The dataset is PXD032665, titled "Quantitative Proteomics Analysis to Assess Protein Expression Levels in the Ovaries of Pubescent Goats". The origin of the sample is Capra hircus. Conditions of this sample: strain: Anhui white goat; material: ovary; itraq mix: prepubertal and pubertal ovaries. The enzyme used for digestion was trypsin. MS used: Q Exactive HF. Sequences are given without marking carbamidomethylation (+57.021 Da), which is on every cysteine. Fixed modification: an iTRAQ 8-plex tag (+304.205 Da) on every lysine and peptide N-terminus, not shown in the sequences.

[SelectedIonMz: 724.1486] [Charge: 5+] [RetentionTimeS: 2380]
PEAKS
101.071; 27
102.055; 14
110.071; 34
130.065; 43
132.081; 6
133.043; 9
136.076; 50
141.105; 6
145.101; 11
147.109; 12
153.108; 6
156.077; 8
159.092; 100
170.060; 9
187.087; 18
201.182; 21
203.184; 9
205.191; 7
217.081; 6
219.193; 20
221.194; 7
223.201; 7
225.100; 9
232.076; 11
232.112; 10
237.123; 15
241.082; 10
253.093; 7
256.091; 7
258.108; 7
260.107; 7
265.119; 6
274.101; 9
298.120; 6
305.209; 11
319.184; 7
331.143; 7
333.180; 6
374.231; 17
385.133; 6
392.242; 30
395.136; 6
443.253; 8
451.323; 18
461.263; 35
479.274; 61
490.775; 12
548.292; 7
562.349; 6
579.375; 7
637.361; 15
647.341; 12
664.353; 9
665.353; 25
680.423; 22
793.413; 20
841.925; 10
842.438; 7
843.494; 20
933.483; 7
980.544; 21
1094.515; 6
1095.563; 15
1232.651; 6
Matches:
1. SSWQEGDTYACVVM[Oxidation]HEALHN[Deamidated]HYTQK (prob. 95%)
Elemental formula: C143[13C]14H234N42[15N]2O50S2 | Mass error: +2.6 ppm | Explained intensity: 72% | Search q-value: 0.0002 | Observed mass: 3615.707 Da
Fragment assignments: W immonium = 159.092 | b2 = 479.274 | Y immonium = 136.076 | b2-H2O = 461.263 | H immonium = 110.071 | b1 = 392.242 | Q immonium = 101.071 | b3 = 665.353 | y3 = 680.423 | y5 = 980.544 | b4 = 793.413 | y4 = 843.494 | y1 = 451.323 | internal-TY-CO = 237.123 | a3 = 637.361 | y6 = 1095.563 | E immonium = 102.055 | b3-H2O = 647.341 | y5(2+) = 490.775 | internal-AC = 232.076 | y11(2+) = 841.925 | internal-CV-CO = 232.112 | C(cam) immonium = 133.043 | internal-HN[Deamidated]-CO = 225.100 | internal-GDT = 274.101 | y8-H2O(2+) = 664.353 | internal-GDT-H2O = 256.091 | internal-CV = 260.107 | internal-ACV = 331.143 | y2 = 579.375 | internal-HN[Deamidated] = 253.093 | internal-QE = 258.108 | y6(2+) = 548.292 | y2-NH3 = 562.349 | internal-DT = 217.081 | b7 = 1094.515 | internal-TY = 265.119 | internal-YAC = 395.136 | y7 = 1232.651